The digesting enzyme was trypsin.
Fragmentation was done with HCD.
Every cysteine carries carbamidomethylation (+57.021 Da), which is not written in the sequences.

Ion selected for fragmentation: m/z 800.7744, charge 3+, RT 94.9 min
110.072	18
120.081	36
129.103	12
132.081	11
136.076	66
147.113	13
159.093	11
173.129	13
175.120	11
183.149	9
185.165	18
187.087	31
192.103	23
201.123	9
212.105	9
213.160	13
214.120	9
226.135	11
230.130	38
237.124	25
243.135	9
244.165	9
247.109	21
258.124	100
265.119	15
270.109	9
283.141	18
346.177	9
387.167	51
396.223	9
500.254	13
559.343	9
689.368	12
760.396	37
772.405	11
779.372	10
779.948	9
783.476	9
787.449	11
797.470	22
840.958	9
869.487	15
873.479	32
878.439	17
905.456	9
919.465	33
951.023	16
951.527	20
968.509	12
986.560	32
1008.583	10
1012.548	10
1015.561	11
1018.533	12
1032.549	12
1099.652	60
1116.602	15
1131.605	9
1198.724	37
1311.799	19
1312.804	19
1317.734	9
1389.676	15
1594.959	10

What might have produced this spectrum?
AWELYGSPNALVLLIAQEKER (very high)

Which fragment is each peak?
136.076 = immonium Y, 159.093 = immonium W, 175.120 = y1, 185.165 = LV-CO internal, 212.105 = PN internal, 213.160 = LV internal, 230.130 = a2, 243.135 = EL internal, 258.124 = b2, 283.141 = PNA internal, 387.167 = b3, 396.223 = PNAL internal, 500.254 = b4, 689.368 = y5, 760.396 = y6, 797.470 = y14++, 869.487 = y16++, 873.479 = y7, 951.023 = y17++, 951.527 = y17++ 13C, 986.560 = y8, 1099.652 = y9, 1198.724 = y10, 1311.799 = y11, 1312.804 = y11 13C

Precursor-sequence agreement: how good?
That is an error of +6.9 ppm, since the calculated m/z is 800.7689.